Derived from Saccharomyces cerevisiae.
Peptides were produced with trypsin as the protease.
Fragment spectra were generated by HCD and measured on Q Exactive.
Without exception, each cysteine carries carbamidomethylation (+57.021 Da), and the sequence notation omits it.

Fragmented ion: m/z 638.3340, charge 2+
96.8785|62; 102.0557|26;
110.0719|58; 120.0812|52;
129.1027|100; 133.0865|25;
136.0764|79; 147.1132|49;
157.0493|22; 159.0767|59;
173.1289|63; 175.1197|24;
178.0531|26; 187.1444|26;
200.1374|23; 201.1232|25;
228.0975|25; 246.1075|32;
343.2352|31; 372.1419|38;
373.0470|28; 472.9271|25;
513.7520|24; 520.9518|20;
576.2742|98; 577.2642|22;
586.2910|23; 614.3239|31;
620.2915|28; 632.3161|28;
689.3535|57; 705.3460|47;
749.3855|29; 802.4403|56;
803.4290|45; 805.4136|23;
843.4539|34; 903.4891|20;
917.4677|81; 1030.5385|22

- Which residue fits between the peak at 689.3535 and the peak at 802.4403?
  Gap 113.0868: leucine or isoleucine (L/I), residue mass 113.0841.

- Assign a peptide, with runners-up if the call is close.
  TGSIDLISNNNK
How sure: very strong, 99%

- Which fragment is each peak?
  129.1027,y1-H2O
147.1132,y1
159.0767,b2
228.0975,b3-H2O
246.1075,b3
576.2742,y5
689.3535,y6
802.4403,y7
917.4677,y8
1030.5385,y9